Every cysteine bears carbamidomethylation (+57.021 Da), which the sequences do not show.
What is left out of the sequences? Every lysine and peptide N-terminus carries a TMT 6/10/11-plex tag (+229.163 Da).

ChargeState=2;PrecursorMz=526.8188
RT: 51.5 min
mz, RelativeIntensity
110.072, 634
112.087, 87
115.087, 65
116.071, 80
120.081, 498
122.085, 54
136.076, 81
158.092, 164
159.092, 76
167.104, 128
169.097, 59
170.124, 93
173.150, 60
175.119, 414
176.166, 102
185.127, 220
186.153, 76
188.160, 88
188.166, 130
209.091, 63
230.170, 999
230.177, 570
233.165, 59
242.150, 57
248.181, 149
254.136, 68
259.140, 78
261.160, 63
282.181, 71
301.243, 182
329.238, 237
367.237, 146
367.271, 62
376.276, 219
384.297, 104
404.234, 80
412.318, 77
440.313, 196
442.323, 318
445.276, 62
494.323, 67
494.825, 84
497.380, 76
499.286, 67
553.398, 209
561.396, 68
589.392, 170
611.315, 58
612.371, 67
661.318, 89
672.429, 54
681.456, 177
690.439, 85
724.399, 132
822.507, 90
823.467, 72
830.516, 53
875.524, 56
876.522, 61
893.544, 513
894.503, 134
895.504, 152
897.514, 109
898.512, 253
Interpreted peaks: 175.119 [y1], 611.315 [y5], 724.399 [y6], 329.238 [b1], 442.323 [b2], 589.392 [b3], 690.439 [b4], 158.092 [y1-NH3], 259.140 [y2-NH3], 672.429 [b4-H2O], 301.243 [a1], 561.396 [a3], 112.087 [imm. R-NH3], 120.081 [imm. F], 230.170 [intact tag]
Proposed sequence: VLFTSTR, confident, 99%
Modified residues: only the fixed ones; Formula: C45[13C]4H82N11[15N]O13; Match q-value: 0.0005; Species: Homo sapiens

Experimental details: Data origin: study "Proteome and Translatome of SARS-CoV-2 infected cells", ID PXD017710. Sampled organism(s): Homo sapiens. For digestion, trypsin was used. The instrument in this experiment was Q Exactive HF; ions were fragmented by HCD.